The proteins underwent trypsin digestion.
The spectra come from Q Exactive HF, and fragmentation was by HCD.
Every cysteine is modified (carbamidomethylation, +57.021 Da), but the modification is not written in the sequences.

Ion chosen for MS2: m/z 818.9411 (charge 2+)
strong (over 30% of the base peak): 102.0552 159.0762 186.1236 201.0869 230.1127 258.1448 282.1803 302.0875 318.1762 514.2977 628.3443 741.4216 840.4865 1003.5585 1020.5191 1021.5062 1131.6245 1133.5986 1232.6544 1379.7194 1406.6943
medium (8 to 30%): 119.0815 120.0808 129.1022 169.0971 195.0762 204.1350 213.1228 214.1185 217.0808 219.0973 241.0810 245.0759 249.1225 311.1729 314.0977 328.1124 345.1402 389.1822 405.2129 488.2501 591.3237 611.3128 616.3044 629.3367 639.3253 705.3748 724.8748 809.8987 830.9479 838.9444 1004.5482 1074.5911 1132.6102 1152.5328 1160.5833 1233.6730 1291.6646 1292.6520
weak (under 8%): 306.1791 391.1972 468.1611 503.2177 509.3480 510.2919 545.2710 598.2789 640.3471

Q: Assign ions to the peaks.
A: 204.1350 -> y2; 318.1762 -> y3; 514.2977 -> y5; 628.3443 -> y6; 741.4216 -> y7; 840.4865 -> y8; 1003.5585 -> y9; 1074.5911 -> y10; 1131.6245 -> y11; 1232.6544 -> y12; 1379.7194 -> y13; 159.0762 -> b2; 258.1448 -> b3; 405.2129 -> b4; 129.1022 -> y1-18; 186.1236 -> y2-18; 611.3128 -> y6-17; 488.2501 -> b5-18; 545.2710 -> b6-18; 616.3044 -> b7-18; 214.1185 -> VN internal; 230.1127 -> TGA internal; 249.1225 -> FT internal; 311.1729 -> NPV internal; 391.1972 -> GAYV internal; 120.0808 -> imm F

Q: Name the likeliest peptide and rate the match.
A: TGVFTGAYVINPVNGK
Confidence: 99%
Other candidates: -